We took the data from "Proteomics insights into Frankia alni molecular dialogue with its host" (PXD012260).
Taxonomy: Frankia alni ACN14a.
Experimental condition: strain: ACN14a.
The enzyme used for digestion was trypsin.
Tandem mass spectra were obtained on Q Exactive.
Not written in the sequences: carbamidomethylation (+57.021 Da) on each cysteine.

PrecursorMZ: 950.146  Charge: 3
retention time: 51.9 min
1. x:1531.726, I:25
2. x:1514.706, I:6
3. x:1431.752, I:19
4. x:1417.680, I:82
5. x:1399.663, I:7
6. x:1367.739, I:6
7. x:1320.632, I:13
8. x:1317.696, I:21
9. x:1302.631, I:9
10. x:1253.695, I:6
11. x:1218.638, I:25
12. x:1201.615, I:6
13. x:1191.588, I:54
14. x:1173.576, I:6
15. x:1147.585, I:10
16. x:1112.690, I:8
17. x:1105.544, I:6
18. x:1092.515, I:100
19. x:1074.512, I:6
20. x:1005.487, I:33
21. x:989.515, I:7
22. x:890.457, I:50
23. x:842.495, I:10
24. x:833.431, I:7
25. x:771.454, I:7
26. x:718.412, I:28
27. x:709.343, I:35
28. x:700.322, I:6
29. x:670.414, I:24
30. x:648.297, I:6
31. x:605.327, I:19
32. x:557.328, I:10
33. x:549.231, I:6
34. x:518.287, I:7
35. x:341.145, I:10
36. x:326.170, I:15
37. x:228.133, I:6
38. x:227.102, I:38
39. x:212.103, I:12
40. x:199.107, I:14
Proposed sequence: SKLDLITAM(ox)SAAVNPEVSDGDLSTIER
Conf.: 99%
Mods: oxidation on M9; Molecular formula: C119H202N32O46S; Calculated mass: 2847.4172 Da; Share of listed intensity explained: 94%; Bond coverage: 18 of 26; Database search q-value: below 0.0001; Source protein: Dihydroxy-acid dehydratase (ilvD, Q0RAS3); Taxon: Frankia alni; Measured neutral mass: 2847.416 Da; Residues whose order the peaks leave open: S1-L5, S10-A11, T24-R27
Ion assignments: 1092.515 = y(10), 1417.680 = y(13), 1191.588 = y(11), 890.457 = y(8), 227.102 = int(PE), 709.343 = y(13)++, 1005.487 = y(9), 718.412 = y(6), 1531.726 = y(14), 1218.638 = b(12), 670.414 = b(6), 1317.696 = b(13), 1431.752 = b(14), 605.327 = y(5), 326.170 = int(PEV), 199.107 = b(2)-NH3, 1320.632 = y(12), 212.103 = int(NP), 341.145 = int(NPE), 1147.585 = b(11), 557.328 = b(5), 842.495 = b(8), 1302.631 = y(12)-H2O, 771.454 = b(7), 989.515 = b(9), 518.287 = y(4), 833.431 = y(7), 1399.663 = y(13)-H2O, 1201.615 = b(12)-NH3, 1514.706 = y(14)-NH3, 1173.576 = y(11)-H2O, 1074.512 = y(10)-H2O